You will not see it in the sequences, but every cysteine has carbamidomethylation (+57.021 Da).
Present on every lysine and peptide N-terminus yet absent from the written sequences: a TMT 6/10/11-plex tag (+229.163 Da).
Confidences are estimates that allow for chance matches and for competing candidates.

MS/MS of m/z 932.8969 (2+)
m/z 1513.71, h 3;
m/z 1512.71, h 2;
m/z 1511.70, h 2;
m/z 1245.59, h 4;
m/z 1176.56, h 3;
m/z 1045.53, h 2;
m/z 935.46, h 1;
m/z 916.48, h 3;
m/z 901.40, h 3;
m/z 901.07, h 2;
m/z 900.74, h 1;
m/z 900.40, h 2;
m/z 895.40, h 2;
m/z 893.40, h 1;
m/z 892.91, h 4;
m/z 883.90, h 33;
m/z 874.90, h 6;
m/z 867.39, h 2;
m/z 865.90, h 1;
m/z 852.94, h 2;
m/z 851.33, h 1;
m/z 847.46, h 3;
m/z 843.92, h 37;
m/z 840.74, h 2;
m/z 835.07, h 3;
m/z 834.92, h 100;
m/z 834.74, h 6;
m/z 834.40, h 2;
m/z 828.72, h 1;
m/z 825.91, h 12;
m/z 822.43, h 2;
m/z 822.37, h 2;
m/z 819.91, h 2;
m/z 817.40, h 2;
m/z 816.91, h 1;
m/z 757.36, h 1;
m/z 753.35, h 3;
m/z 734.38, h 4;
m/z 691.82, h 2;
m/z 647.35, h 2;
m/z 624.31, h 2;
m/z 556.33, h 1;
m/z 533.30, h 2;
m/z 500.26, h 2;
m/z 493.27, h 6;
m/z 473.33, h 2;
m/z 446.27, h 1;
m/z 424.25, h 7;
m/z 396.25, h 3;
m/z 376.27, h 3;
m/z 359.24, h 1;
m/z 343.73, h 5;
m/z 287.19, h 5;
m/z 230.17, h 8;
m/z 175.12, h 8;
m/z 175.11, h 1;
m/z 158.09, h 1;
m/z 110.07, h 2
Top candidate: GHS(+79.97)MES(+79.97)LSNSSALR
Posterior probability: 99%
Calculated mass: 1863.7790 Da | Error: +0.1 ppm | Backbone bonds with an ion: 10 of 13 | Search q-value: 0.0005 | Protein match: Protein ITPRID2 isoform X1 (itprid2, A0AC58GHL7) | Taxon: Danio rerio | Neutral mass: 1863.779 Da
Peak identities: 110.07 imm(H), 158.09 y1-17, 175.12 y1, 230.17 cleaved tag, 287.19 b1, 359.24 y3, 396.25 a2, 424.25 b2, 446.27 y4, 493.27 b3-98, 533.30 y5, 624.31 b4-98, 647.35 y6, 734.38 y7, 753.35 b5-98, 847.46 y8, 851.33 b5, 883.90 parent-98^2+, 916.48 y9-98, 1045.53 y10-98, 1176.56 y11-98

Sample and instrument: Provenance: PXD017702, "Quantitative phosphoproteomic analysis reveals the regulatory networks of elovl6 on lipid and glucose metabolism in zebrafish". Species: Danio rerio. Conditions of this sample: material: liver; extract: IMAC phosphopeptide enrichment; tmt mix: wild type and elovl6 knockout livers. Digestion enzyme: trypsin. Mass spectrometer: Q Exactive Plus. Fragmentation method: HCD.